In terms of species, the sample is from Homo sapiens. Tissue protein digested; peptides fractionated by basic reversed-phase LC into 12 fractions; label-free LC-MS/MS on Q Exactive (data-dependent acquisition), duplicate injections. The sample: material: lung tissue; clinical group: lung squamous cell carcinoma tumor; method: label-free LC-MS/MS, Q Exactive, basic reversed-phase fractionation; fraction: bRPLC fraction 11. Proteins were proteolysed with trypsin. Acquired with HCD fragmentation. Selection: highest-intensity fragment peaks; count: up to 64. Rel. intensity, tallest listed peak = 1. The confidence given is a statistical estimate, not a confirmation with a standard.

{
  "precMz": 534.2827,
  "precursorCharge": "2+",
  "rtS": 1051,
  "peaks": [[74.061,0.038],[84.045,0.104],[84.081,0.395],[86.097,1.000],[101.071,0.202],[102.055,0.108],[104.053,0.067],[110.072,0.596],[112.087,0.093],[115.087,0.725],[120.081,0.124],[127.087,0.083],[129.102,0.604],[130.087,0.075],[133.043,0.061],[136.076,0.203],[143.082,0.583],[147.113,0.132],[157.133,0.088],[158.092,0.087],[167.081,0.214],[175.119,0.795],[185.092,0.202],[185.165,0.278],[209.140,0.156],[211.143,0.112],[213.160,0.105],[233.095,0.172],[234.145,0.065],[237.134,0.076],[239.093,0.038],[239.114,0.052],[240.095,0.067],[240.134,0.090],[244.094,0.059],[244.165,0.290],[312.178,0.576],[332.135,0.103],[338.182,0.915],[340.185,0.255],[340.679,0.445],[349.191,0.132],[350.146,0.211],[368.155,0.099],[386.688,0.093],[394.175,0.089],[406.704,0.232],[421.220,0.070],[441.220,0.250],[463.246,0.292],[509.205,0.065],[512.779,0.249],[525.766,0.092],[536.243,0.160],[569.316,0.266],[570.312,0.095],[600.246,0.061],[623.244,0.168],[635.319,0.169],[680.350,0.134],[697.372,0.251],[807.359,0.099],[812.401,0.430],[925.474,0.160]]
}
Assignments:
| m/z | ion |
|---|---|
| 175.119 | y1 |
| 312.178 | y2 |
| 441.220 | y3 |
| 569.316 | y4 |
| 697.372 | y5 |
| 349.191 | y5++ |
| 812.401 | y6 |
| 406.704 | y6++ |
| 463.246 | y7++ |
| 143.082 | b1 |
| 158.092 | y1-NH3 |
| 680.350 | y5-NH3 |
| 340.185 | y5-H2O++ |
| 340.679 | y5-NH3++ |
| 115.087 | a1 |
| 525.766 | parent-NH3++ |
| 244.094 | internal DQ |
| 84.045 | immonium E-H2O |
| 84.081 | immonium K-NH3 |
| 86.097 | immonium L/I |
| 101.071 | immonium Q |
| 102.055 | immonium E |
| 110.072 | immonium H |
| 112.087 | immonium R-NH3 |
Best hit: [+43.0058]-VLDQKEHR, 0.99
PTMs: carbamylation on the N-terminus
Mass error: -1.0 ppm
Bonds covered: 7 of 7
Taxon: Homo sapiens
Neutral mass: 1066.551 Da